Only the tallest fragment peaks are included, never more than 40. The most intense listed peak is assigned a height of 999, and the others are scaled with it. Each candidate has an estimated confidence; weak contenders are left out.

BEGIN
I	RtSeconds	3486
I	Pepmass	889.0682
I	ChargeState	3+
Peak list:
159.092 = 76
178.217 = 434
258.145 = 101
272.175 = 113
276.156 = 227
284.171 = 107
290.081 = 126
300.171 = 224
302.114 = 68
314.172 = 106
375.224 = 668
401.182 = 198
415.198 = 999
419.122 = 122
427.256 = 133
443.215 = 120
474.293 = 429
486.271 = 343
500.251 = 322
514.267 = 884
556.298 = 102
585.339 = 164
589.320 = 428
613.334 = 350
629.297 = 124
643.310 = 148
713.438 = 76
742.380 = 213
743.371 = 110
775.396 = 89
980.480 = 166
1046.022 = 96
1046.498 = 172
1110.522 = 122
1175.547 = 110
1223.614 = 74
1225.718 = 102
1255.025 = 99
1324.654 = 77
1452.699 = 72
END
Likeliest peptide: GVC[Carbamidomethyl]EEMSGAYEKTDTDGKFLYHK (tentative, 60%)
Observed mass: 2664.183 Da
What each peak is:
284.17,y(2)
980.48,y(17)²⁺
1110.52,y(19)²⁺
1223.61,y(10)
1324.65,y(11)

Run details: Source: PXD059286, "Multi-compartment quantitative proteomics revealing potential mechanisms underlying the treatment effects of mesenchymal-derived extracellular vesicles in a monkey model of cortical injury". The analysed material came from Macaca mulatta. Experimental condition: material: depleted plasma; health: cortical injury of primary motor cortex; time: 14 days after injury (before second infusion). Digestion: trypsin. Which instrument and fragmentation? Orbitrap Fusion Lumos and HCD.